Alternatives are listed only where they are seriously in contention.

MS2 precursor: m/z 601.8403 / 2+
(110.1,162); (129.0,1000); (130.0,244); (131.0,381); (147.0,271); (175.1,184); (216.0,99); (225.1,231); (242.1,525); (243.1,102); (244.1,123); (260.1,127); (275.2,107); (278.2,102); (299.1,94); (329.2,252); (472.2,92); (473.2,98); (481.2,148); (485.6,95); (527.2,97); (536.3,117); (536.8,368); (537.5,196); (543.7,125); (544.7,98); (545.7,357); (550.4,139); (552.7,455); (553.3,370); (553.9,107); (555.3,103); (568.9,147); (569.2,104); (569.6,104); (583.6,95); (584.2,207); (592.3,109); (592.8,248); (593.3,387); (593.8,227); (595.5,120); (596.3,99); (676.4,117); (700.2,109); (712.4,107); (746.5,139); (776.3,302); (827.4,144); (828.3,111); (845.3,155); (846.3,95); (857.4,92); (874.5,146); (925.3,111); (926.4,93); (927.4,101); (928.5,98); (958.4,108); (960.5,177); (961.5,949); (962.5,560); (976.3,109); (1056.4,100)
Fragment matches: 129.0 -> y1-H2O; 961.5 -> y8; 962.5 -> y8 13C; 242.1 -> b2; 545.7 -> y9++; 147.0 -> y1; 329.2 -> b3; 592.8 -> p-H2O++; 225.1 -> b2-NH3; 481.2 -> y8++; 874.5 -> y7; 746.5 -> y6; 275.2 -> y2; 1056.4 -> b9; 857.4 -> y7-NH3
Call: LQSQTE[Methyl]NLKK
Certainty: fairly high
Also possible: -
Mods: methylation on E6
Formula: C51H91N15O18
Theoretical neutral mass: 1201.6667 Da
Mass error: -0.5 ppm
Cleavages seen: 6 of 9
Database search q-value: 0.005
Protein match: Keratin, type II cytoskeletal 78 (KRT78, Q8N1N4)
Location: 339-348
Order not fixed by the main ion series: T5-L8

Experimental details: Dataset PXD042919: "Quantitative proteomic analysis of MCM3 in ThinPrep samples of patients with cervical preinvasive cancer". Organism(s): Homo sapiens. Sample conditions: material: cervical cytology cells (ThinPrep liquid-based sample); method: Orbitrap Fusion, DDA. The digestion used trypsin. Fragments were measured at unit resolution, so match them within 0.5 m/z.